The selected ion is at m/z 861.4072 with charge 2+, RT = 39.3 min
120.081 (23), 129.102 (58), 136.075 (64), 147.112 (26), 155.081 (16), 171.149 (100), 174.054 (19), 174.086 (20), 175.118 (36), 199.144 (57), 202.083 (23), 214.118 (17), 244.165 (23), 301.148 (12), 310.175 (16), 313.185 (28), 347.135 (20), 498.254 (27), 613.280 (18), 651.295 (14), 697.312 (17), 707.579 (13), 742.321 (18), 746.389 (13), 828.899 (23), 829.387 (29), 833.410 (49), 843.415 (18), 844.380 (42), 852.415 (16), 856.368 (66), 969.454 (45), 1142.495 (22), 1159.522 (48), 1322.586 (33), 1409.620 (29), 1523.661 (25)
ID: VVNSYW(kyn)LNEDSTYK
Certainty: 0.90
Formula: C77H112N18O27; Calculated monoisotopic mass: 1720.7944 Da; Precursor mass error: +3.1 ppm; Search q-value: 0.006; Observed mass: 1720.800 Da; Residues whose order the peaks leave open: S11-T12
Ion assignments: y1-H2O+ at 129.102, immonium Y at 136.075, y1+ at 147.112, a2+ at 171.149, int NS-CO at 174.086, b2+ at 199.144, int NS at 202.083, int VN at 214.118, int VNS at 301.148, y2+ at 310.175, b3+ at 313.185, y4+ at 498.254, y5+ at 613.280, y6+ at 742.321, y7+ at 856.368, y8+ at 969.454, y9-NH3+ at 1142.495, y9+ at 1159.522, y10+ at 1322.586, y11+ at 1409.620, y12+ at 1523.661

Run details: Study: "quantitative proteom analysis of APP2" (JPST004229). Organism(s): Arabidopsis thaliana. Protein cleavage by trypsin. Instrument = Orbitrap Exploris 480; fragmentation = HCD.